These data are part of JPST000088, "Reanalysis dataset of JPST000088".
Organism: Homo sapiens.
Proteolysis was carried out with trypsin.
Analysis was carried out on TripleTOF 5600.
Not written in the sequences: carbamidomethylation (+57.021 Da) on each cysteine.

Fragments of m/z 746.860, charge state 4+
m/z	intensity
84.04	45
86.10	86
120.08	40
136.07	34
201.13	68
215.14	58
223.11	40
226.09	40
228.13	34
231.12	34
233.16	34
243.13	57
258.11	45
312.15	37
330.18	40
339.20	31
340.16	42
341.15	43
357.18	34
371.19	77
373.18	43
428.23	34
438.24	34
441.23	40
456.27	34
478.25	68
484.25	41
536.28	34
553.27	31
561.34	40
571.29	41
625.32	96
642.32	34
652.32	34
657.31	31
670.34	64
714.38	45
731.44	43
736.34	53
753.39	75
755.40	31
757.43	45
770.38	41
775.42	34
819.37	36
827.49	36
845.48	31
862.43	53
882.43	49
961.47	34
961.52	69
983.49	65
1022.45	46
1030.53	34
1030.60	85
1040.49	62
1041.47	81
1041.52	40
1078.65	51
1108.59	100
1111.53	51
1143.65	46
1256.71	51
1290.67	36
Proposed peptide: QVEVDAQQCMLEILDTAGTEQFTAMR 90%
Calculated mass: 2983.3725 Da
Matched intensity: 21%
Backbone bonds with an ion: 7 of 25
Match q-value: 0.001
Measured neutral mass: 2983.411 Da
Order not shown by the fragments: Q1-V2, V4-Q7, Q8-T16, G18-Q21, T23-R26
Assignments: y5 625.32 | L/I immonium 86.10 | y4 478.25 | y9 1040.49 | y6-NH3 736.34 | y10 1111.53 | E-H2O immonium 84.04 | b7 770.38 | F immonium 120.08 | b2 228.13 | b3 357.18 | b5-H2O 553.27